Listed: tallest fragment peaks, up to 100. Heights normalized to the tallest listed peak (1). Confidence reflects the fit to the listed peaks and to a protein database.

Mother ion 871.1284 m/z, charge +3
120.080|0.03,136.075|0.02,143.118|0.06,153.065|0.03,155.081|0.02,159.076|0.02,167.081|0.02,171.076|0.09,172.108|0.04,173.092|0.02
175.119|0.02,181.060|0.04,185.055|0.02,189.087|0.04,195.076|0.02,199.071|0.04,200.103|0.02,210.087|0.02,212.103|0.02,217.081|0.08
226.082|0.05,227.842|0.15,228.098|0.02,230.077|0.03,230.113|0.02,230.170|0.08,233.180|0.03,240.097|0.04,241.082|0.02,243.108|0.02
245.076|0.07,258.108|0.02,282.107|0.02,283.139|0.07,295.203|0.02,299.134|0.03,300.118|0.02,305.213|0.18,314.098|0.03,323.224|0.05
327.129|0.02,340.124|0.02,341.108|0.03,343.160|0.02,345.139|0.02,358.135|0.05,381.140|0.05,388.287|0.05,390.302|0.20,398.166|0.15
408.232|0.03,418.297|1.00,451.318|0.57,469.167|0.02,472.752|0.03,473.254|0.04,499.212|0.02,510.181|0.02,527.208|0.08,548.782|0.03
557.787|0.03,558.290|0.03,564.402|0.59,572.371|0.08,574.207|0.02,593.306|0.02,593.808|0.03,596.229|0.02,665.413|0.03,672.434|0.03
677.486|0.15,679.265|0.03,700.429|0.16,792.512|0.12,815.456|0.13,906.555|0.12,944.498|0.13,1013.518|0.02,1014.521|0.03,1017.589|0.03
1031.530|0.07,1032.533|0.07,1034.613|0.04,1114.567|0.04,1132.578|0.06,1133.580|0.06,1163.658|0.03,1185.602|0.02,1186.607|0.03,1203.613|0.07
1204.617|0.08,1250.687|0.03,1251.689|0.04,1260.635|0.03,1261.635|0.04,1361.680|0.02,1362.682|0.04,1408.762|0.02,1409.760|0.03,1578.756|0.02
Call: (tmtpro)-LPGQDESTAGTSEQNDILK(tmtpro) (prob. 99%)
Modifications: a TMTpro tag on the N-terminus and a TMTpro tag on K19; Mass error: -0.0 ppm; Explained intensity: 78%; Observed mass: 2610.363 Da; Order taken from the database: P2-G3
Annotation: 451.318 = y1; 564.402 = y2; 677.486 = y3; 792.512 = y4; 906.555 = y5; 1034.613 = y6; 1163.658 = y7; 1250.687 = y8; 1408.762 = y10; 418.297 = b1; 572.371 = b3; 700.429 = b4; 815.456 = b5; 944.498 = b6; 1031.530 = b7; 1132.578 = b8; 1203.613 = b9; 1260.635 = b10; 1361.680 = b11; 1017.589 = y6-NH3; 1013.518 = b7-H2O; 1114.567 = b8-H2O; 1185.602 = b9-H2O; 390.302 = a1; 672.434 = a4; 155.081 = internal PG; 159.076 = internal GT; 171.076 = internal ST-H2O; 173.092 = internal TA; 189.087 = internal ST; 199.071 = internal ES-H2O; 212.103 = internal TAG-H2O; 217.081 = internal ES; 230.077 = internal ND; 230.113 = internal TAG; 240.097 = internal EQ-H2O; 243.108 = internal QN; 245.076 = internal DE; 258.108 = internal EQ; 283.139 = internal PGQ; 327.129 = internal SEQ-H2O; 343.160 = internal NDI; 345.139 = internal SEQ; 358.135 = internal QND; 398.166 = internal PGQD; 527.208 = internal PGQDE; 305.213 = cleaved tag; 1014.521 = b7-H2O+i; 1032.533 = b7+i; 1133.580 = b8+i; 1186.607 = b9-H2O+i; 1204.617 = b9+i; 1251.689 = y8+i; 1261.635 = b10+i

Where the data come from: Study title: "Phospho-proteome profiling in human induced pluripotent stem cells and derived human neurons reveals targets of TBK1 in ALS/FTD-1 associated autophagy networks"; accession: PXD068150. The sample was taken from Homo sapiens. Sample details: method: TMTpro 18-plex, Orbitrap HCD MS2. Proteolytic enzyme: trypsin. Fragmentation type: HCD.